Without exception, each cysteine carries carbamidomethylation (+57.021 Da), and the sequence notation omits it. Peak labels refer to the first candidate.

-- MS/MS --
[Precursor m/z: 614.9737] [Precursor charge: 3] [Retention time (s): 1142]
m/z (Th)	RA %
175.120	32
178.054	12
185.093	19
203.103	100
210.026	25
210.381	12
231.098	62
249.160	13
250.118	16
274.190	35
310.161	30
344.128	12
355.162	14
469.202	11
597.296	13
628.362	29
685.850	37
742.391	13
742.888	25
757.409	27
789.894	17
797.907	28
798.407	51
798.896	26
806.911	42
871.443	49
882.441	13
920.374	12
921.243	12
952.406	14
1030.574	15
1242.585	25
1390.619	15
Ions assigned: 203.103 a2, 231.098 b2, 798.407 y11-NH3 2+, 871.443 y5, 806.911 y11 2+, 685.850 y9 2+, 274.190 y2, 175.120 y1, 628.362 y3, 797.907 y11-H2O 2+, 757.409 y4, 1242.585 y8, 742.391 y10 2+
Possible peptides:
- TEELKDQQNEK[Biotin]VR: probable, 90%
Modified residues: biotinylation on K11; Formula: C76H127N23O28S; Mass error: +2.8 ppm; Precursor neutral mass: 1841.899 Da; Order not shown by the fragments: T1-E2, D6-Q8

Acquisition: Biotin labelling (50 µM); streptavidin bead enrichment; SP3 tryptic digestion; nanoLC on HSS-T3 C18 with a 40-min gradient; Orbitrap Exploris 480 positive-mode DDA Top10; label-free quantification in MaxQuant; three technical replicates. Sample details: organism: Plasmodium falciparum; strain: NF54; extract: streptavidin pull-down of biotinylated proteins; method: nanoLC-MS/MS Orbitrap Exploris 480 DDA positive mode. Digested with trypsin. Fragmentation was done with HCD.